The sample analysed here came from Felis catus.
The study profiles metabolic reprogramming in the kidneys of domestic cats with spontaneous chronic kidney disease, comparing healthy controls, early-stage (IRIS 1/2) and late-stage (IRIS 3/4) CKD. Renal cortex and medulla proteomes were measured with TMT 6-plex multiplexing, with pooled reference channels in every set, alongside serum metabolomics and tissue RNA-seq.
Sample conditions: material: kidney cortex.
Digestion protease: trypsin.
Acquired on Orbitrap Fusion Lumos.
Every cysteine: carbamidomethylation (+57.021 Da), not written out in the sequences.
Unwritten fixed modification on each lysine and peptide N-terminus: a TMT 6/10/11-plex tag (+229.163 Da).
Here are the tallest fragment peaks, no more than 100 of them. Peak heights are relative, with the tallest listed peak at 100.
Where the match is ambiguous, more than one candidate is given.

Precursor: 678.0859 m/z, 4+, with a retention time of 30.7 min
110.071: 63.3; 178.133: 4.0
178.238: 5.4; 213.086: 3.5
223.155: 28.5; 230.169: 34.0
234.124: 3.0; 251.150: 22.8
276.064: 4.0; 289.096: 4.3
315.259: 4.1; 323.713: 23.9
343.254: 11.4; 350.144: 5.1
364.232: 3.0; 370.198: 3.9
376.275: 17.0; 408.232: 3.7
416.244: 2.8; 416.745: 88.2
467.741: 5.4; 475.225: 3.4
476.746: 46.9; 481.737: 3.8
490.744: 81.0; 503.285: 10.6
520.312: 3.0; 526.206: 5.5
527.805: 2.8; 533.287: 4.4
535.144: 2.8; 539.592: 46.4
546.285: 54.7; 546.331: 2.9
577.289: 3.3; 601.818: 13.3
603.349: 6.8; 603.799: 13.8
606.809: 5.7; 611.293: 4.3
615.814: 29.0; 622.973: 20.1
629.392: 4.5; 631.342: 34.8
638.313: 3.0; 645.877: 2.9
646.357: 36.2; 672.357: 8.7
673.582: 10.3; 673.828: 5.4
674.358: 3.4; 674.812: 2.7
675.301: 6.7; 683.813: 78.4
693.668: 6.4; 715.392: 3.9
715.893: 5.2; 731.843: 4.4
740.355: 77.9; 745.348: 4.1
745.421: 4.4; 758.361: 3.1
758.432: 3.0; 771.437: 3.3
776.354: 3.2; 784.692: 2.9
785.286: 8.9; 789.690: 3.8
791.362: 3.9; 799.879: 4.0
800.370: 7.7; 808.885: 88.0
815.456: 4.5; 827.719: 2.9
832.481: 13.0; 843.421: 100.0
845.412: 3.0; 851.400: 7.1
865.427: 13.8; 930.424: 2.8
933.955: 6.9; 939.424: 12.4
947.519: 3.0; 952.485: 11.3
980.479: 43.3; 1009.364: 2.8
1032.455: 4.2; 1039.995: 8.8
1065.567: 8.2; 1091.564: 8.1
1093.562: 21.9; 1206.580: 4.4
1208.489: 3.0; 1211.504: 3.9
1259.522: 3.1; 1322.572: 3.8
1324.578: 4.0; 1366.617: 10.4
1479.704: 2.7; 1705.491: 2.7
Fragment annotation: 110.071 is imm. H; 213.086 is int(PD); 223.155 is int(HI-CO); 230.169 is intact tag; 251.150 is int(HI); 276.064 is int(CD); 289.096 is int(CQ); 315.259 is a1; 323.713 is y3²⁺; 343.254 is b1; 350.144 is int(PDH); 364.232 is int(IHI); 376.275 is y1; 408.232 is y5-NH3²⁺; 416.745 is y5²⁺; 481.737 is b6-H2O²⁺; 490.744 is b6²⁺; 503.285 is b2; 526.206 is int(HICD); 539.592 is y12³⁺; 546.285 is y8²⁺; 577.289 is y13³⁺; 603.349 is a3; 603.799 is y9²⁺; 606.809 is b8-H2O²⁺; 615.814 is b8²⁺; 622.973 is y14³⁺; 629.392 is y3-NH3; 631.342 is b3; 672.357 is b9²⁺; 673.582 is p-H2O⁴⁺; 673.828 is p-NH3⁴⁺; 674.812 is y10-H2O²⁺; 675.301 is y10-NH3²⁺; 683.813 is y10²⁺; 693.668 is y16³⁺; 731.843 is y11-NH3²⁺; 740.355 is y11²⁺; 758.432 is y4-NH3; 789.690 is y18³⁺; 799.879 is y12-H2O²⁺; 800.370 is y12-NH3²⁺; 808.885 is y12²⁺; 815.456 is y5-NH3; 832.481 is y5; 843.421 is b5; 865.427 is y13²⁺; 930.424 is b14-H2O²⁺; 933.955 is y14²⁺; 939.424 is b14²⁺; 952.485 is a6; 980.479 is b6; 1032.455 is b16²⁺; 1039.995 is y16²⁺; 1065.567 is a7; 1091.564 is y8; 1093.562 is b7; 1206.580 is y9; 1366.617 is y10; 1479.704 is y11
Best candidate: LCQPDHIHICDGSDGENRK
Conf.: 0.99
Lower-ranked matches: -
PTMs: only the fixed ones
Formula: C106[13C]8H183N33[15N]2O37S2
Mass error: -0.7 ppm
Intensity explained: 84%
Cleavages seen: 13 of 18
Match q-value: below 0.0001
Source protein: Phosphoenolpyruvate carboxykinase, cytosolic [GTP] (PCK1, A0ABI7WKA3)
Protein positions: 37-55
Species: Felis catus
Observed mass: 2708.314 Da
Residues the ladder does not order: P4-D5, G12-D14, G15-E16, N17-R18